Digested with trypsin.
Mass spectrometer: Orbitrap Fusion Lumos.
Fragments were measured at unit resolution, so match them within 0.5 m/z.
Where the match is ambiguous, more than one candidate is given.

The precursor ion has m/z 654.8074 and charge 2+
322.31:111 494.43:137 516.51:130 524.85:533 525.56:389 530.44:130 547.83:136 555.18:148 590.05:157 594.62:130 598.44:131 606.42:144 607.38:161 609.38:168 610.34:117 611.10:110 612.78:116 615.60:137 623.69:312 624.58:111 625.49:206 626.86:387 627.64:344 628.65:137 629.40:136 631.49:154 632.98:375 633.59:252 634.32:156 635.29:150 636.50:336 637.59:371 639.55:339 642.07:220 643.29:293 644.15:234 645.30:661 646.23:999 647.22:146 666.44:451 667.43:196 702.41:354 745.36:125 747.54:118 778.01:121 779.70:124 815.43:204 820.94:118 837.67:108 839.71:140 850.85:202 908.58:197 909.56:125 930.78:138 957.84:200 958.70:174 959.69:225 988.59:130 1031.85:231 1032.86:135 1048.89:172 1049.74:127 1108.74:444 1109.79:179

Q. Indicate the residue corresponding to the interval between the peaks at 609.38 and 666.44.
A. The separation is 57.06, consistent with glycine (G) at residue mass 57.02.

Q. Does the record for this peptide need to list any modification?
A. None.

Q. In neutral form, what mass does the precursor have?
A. The calculation (m/z − 1.00728) × 2 returns 1307.600 Da.

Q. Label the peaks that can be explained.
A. {"322.31": "y2 +FR", "494.43": "y4 +GD", "609.38": "y5 +D", "666.44": "y6 +G", "908.58": "y8 +EI", "1108.74": "y10 +AE", "530.44": "b5", "643.29": "b6 +I", "815.43": "b8 +GD", "625.49": "b6-H2O", "646.23": "parent-H2O²⁺", "667.43": "y6 iso1", "909.56": "y8 iso1", "1109.79": "y10 iso1"}

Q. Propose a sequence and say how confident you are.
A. TVAEEIGDGDFR
ID confidence: 99%

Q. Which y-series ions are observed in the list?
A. y2, y4, y5, y6, y8 and y10.

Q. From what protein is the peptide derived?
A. NADP-dependent oxidoreductase domain-containing protein (SELMODRAFT_172677, D8RME3), residues 220 to 231; the same sequence is also encoded elsewhere (other genes: 2).

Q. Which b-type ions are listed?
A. b5, b6 and b8.

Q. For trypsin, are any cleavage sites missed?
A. There are none.